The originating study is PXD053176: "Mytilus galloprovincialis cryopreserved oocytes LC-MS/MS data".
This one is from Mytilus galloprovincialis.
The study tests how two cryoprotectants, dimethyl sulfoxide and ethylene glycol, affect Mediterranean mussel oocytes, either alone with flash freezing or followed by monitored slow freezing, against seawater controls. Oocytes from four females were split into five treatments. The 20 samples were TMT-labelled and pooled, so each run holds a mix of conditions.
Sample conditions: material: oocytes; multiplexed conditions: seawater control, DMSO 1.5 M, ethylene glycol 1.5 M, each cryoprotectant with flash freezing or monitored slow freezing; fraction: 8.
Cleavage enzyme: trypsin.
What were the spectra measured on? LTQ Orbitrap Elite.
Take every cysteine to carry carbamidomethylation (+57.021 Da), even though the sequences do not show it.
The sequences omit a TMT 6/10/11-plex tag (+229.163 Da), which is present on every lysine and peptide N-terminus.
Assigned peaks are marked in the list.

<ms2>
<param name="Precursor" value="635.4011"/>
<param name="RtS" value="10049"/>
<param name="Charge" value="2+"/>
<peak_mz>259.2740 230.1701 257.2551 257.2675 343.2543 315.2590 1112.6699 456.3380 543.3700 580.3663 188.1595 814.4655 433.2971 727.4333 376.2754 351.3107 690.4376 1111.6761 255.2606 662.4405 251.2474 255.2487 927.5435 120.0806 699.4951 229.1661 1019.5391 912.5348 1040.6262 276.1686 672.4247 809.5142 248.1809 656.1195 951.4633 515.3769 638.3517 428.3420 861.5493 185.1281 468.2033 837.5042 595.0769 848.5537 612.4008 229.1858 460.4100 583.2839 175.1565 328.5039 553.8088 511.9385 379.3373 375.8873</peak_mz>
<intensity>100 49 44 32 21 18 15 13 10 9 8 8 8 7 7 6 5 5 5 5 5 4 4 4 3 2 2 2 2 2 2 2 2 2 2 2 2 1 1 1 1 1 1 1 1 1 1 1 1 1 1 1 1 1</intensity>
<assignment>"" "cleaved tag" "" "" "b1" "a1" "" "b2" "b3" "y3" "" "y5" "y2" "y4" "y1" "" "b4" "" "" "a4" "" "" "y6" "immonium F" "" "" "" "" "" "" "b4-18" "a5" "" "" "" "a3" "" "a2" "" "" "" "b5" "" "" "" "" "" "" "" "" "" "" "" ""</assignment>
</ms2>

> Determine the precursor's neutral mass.
1268.788 Da, i.e. (m/z − 1.00728) × 2.

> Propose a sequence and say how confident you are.
1. LISFFGK 99%

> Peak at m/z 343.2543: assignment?
For m/z 343.2543, the assignment is b1: the first residue (L), charge 1+.

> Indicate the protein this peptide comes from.
Novel STAND NTPase 3 domain-containing protein (MGAL_10B076742, A0A8B6BUV3), residues 634 to 640.

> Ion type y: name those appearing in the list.
y1, y2, y3, y4, y5 and y6.

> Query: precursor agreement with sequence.
Using the theoretical m/z of 635.4022, one obtains an error of -1.7 ppm.